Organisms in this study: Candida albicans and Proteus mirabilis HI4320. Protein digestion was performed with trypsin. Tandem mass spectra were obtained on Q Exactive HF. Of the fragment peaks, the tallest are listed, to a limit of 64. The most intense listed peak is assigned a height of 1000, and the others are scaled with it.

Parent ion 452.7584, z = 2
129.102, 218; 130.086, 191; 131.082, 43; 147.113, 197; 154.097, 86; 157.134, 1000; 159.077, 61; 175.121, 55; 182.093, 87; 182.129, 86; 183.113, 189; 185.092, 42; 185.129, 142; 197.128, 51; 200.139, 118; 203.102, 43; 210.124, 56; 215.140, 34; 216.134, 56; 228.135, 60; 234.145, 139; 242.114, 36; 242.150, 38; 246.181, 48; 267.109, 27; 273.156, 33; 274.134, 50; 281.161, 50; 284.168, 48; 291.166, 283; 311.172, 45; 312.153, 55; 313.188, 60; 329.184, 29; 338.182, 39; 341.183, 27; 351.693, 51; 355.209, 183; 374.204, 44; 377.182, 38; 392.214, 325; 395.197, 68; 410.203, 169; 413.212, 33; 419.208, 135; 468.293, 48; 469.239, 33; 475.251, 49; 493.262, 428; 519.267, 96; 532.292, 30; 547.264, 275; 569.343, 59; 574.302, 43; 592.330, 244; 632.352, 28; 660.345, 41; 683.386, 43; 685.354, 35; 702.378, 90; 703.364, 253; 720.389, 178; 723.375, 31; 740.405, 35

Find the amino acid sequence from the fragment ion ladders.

The precursor sits at m/z 452.7584 with charge 2+, so the neutral mass is 903.502 Da.

y ions read from the C-terminal end; the starting point is water plus a proton (19.018):
y1 147.113: +128.095 = K
y2 234.145: +87.032 = S
y3 291.166: +57.021 = G
y4 392.214: +101.048 = T
y5 493.262: +101.048 = T
y6 592.330: +99.068 = V
y7 720.389: +128.059 = Q
Delta (MH+ - last y): 184.12 = a gap that fits A + L/I (order open)

From a start of one proton (1.007), the b ions read from the N-terminal end:
b2 185.129: +184.122 = a gap that fits A + L/I (order open)
b3 313.188: +128.059 = Q

Reading, N- to C-terminus: (184.122 Da)QVTTGSK (unresolved stretches are given as masses).

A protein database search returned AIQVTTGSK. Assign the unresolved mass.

184.122 Da is AI, whose residues add up to 184.121.
Calculated mass 903.503 Da; observed 903.502 Da.

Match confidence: confident, 99%
Peak assignments: 129.10 y1-H2O | 130.09 y1-NH3 | 131.08 int TG-CO | 147.11 y1 | 157.13 a2 | 159.08 int TG | 185.09 int TT-H2O | 185.13 b2 | 200.14 int QV-CO | 203.10 int TT | 216.13 y2-H2O | 228.14 int QV | 234.15 y2 | 242.15 int IQ | 273.16 y3-H2O | 291.17 y3 | 311.17 int QVT-H2O | 313.19 b3 | 329.18 int QVT | 351.69 y7-H2O^2 | 374.20 y4-H2O | 392.21 y4 | 475.25 y5-H2O | 493.26 y5 | 592.33 y6 | 702.38 y7-H2O | 703.36 y7-NH3 | 720.39 y7